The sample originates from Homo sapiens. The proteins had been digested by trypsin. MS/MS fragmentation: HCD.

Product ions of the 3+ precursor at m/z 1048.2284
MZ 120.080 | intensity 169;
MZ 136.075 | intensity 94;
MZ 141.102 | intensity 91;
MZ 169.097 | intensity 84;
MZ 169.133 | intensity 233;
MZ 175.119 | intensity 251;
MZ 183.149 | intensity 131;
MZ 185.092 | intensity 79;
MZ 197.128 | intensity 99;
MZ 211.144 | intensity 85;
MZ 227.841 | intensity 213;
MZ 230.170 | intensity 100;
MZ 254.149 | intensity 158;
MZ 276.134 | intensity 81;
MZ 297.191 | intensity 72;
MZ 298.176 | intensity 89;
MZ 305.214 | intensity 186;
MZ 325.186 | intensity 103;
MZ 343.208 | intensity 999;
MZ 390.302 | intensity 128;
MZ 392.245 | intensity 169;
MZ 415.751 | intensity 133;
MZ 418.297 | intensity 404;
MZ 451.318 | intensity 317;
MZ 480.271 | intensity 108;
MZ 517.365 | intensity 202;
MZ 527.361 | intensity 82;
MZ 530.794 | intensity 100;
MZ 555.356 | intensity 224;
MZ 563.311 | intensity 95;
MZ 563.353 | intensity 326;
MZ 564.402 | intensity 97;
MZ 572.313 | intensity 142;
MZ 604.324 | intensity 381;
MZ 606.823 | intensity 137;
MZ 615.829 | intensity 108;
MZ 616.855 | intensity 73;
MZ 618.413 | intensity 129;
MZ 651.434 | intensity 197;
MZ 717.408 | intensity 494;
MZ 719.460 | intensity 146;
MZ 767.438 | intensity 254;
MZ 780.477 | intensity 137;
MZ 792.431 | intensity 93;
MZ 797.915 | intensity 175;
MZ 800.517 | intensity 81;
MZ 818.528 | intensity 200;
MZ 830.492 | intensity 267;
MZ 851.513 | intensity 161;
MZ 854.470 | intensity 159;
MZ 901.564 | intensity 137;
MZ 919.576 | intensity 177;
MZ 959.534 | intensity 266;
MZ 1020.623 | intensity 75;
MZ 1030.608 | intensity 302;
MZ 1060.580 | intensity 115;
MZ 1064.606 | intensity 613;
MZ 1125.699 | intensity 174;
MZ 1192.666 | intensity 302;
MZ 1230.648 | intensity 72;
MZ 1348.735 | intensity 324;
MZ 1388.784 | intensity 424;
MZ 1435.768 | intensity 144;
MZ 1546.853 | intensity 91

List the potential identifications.
(tmtpro)-SPDILETTSFQALSPANSQAESIK(tmtpro)
How sure: high
Alternatives: n/a

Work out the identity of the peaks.
451.318,y1
564.402,y2
651.434,y3
780.477,y4
851.513,y5
1348.735,y10
1435.768,y11
392.245,b1
604.324,b3
717.408,b4
830.492,b5
959.534,b6
1060.580,b7
1230.648,b9-H2O
298.176,internal LSP
120.080,Imm-F
305.214,intact tag

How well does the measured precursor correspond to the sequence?
Calculated m/z: 1048.2303; error: -1.8 ppm.

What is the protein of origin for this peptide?
Sal-like protein 4 (SALL4, Q9UJQ4), residues 776 to 799.